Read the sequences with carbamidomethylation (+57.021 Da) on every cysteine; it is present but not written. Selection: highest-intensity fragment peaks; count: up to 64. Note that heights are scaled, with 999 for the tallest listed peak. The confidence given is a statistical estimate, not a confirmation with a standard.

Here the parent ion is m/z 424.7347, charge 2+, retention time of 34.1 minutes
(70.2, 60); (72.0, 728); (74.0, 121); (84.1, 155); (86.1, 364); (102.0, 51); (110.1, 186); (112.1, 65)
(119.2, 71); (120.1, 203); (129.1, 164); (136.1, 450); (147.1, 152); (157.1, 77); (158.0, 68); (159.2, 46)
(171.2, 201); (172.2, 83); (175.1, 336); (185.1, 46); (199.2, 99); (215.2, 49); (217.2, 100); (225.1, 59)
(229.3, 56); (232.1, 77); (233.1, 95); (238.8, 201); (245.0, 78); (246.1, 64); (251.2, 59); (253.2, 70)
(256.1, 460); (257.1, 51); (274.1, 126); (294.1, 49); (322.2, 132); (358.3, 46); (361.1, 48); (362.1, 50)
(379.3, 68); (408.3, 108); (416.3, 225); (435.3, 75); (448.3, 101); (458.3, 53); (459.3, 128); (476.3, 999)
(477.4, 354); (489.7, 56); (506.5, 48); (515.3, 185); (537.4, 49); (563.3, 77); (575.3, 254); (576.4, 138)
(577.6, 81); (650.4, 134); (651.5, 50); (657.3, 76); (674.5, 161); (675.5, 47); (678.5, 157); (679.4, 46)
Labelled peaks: immonium V at 72.0 | immonium F at 120.1 | a2 at 147.1 | y1 or b2 at 175.1 | y2-NH3 at 215.2 | y2 at 232.1 | y4^2 at 238.8 | b3-H2O at 256.1 | b3 at 274.1 | y3-H2O at 361.1 | y3-NH3 at 362.1 | y3 at 379.3 | y4 at 476.3 | y4+i at 477.4 | y5 at 575.3 | y6 at 674.5 | y6+i at 675.5
Likeliest peptide: SSVVPFGR (99%)
PTMs: none | Elemental formula: C38H61N11O11 | Monoisotopic mass: 847.4552 Da | Mass error: -0.4 ppm | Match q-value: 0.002 | Stretches of unproven order: G7-R8

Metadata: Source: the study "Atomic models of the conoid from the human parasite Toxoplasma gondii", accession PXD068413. Sampled organism(s): Toxoplasma gondii. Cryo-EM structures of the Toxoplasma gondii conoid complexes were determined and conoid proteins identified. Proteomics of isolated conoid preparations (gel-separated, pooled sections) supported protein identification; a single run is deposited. Protein cleavage by trypsin. Spectra were acquired on Orbitrap Eclipse. Fragment m/z values are accurate only to about 0.5.